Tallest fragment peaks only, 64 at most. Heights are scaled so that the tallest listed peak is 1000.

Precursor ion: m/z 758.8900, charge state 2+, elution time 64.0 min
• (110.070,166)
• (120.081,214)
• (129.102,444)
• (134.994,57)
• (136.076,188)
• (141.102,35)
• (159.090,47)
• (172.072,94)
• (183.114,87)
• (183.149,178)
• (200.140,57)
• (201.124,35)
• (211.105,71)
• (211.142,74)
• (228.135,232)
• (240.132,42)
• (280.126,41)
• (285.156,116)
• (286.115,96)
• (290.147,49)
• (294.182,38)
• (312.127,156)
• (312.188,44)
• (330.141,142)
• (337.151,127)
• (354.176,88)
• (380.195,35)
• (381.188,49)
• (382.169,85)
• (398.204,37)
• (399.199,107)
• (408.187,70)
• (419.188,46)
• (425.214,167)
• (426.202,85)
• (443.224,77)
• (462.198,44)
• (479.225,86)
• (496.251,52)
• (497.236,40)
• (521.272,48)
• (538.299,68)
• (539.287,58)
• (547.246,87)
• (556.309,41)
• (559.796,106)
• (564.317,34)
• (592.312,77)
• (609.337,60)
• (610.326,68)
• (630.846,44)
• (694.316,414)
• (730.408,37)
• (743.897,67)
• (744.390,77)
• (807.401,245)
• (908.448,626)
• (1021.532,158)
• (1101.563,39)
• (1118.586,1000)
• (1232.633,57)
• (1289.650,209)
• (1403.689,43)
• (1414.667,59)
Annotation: y2 +RD at 290.147, y3 +E at 419.188, y4 +Q at 547.246, y5 +F at 694.316, y6 +I at 807.401, y7 +T at 908.448, y8 +I at 1021.532, y9 +P at 1118.586, y9(2+) at 559.796, y10 +N at 1232.633, y11 +G at 1289.650, y12 +N at 1403.689, b2 +IN at 228.135, b3 +G at 285.156, b4 +N at 399.199, b5 +P at 496.251, b6 +I at 609.337, y9-NH3 at 1101.563, b2-NH3 at 211.105, b4-H2O at 381.188, b4-NH3 at 382.169, b5-NH3 at 479.225, b6-NH3 at 592.312, a2 at 200.140, internal NG at 172.072, internal NGN at 286.115, imm(F) at 120.081
Top candidate: INGNPITIFQERD
ID confidence: secure
Alternative assignments: none found
Precursor mass error: -1.8 ppm
Explained intensity: 59%
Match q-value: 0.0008
Protein: Glyceraldehyde-3-phosphate dehydrogenase (GAPDH, P04406)
Neutral mass: 1515.765 Da

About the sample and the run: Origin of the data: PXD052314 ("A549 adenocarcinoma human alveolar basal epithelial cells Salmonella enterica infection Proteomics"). The study's record names Escherichia coli and Homo sapiens. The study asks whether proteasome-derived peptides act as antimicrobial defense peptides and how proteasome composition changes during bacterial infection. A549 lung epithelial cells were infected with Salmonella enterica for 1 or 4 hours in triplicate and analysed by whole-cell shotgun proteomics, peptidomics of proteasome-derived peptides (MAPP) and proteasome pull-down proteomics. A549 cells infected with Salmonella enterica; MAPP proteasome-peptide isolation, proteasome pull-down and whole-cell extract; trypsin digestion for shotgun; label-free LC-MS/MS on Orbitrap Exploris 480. Conditions of this sample: strain: A549; material: cells. Note that the peptides were measured with no protease digestion. Acquisition details: instrument Orbitrap Exploris 480, fragmentation HCD.